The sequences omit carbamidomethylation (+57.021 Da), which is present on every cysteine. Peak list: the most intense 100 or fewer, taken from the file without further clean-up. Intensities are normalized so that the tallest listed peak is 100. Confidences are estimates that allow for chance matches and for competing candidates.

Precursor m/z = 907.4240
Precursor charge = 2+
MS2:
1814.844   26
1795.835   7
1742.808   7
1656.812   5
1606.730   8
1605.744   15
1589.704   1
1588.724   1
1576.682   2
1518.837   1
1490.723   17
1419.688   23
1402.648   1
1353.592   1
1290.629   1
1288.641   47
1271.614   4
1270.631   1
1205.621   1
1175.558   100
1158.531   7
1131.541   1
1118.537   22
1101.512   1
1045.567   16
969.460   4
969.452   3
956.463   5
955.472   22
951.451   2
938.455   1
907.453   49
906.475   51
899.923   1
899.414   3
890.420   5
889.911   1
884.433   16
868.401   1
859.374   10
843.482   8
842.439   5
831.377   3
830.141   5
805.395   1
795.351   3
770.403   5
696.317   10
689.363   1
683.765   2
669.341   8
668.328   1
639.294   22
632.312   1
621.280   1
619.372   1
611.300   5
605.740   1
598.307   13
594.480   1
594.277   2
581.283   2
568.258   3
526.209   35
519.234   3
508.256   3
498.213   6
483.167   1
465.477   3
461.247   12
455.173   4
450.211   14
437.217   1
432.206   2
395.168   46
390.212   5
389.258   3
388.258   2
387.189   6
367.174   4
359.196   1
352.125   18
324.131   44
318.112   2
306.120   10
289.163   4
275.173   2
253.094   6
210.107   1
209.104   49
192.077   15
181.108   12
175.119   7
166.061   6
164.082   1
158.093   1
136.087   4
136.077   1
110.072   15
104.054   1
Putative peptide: GHSIAFDFATAGEAEYK
Probability correct: 40%
Close rivals: NMRGTEAPGQNPAENAR selected as M+1 - 5%
More than one sequence is compatible with the scan.
Neutral mass: 1812.833 Da
Identified fragments for the first candidate: 110.07 imm(H), 136.08 imm(Y), 621.28 y(5)-18, 639.29 y(5), 696.32 y(6), 868.40 y(8), 1118.54 b(11), 1175.56 b(12)

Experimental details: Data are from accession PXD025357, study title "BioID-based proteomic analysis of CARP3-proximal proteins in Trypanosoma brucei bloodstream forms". Source organism: Trypanosoma brucei. Experimental condition: material: cells; time: bloodstream form. Digestion: trypsin. The mass spectrometer was Q Exactive. The software merged each recognised isotope cluster into one peak at charge 1.